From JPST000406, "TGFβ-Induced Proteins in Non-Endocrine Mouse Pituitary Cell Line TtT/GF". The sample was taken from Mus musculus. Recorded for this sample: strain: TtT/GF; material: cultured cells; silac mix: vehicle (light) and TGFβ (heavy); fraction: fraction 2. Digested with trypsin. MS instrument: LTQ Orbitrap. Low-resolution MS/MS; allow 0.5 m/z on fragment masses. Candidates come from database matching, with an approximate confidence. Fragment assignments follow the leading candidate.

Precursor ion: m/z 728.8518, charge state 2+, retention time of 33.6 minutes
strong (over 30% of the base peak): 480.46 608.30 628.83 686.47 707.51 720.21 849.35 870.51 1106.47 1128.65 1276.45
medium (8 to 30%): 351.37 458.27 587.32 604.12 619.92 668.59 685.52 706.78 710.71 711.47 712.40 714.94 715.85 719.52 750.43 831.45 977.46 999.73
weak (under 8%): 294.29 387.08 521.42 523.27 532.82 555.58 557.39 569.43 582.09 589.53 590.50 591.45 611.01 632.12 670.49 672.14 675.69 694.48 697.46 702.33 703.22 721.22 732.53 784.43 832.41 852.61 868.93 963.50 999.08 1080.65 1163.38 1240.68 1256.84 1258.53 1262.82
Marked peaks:
- y_2, 294.29
- y_3, 351.37
- y_4, 480.46
- y_5, 608.30
- y_6, 707.51
- y_7, 870.51
- y_8, 999.73
- y_9, 1128.65
- y_10, 1256.84
- y_10++, 628.83
- b_4, 458.27
- b_5, 587.32
- b_6, 750.43
- b_7, 849.35
- b_8, 977.46
- b_9, 1106.47
- b_10, 1163.38
- b_11, 1276.45
- y_7-H2O, 852.61
- y_10-H2O++, 619.92
- b_5-H2O, 569.43
- b_6-H2O, 732.53
- b_7-H2O, 831.45
- b_11-H2O, 1258.53
- parent-H2O++, 720.21
First choice: AEQEEYVQEGIR[Label:13C(6)]
Assignment confidence: 99%
PTMs: a heavy SILAC label on R12 | Elemental formula: C55[13C]6H95N17O24 | Explained intensity: 68% | Bonds covered: 10 of 11 | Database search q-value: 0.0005 | Measured neutral mass: 1455.689 Da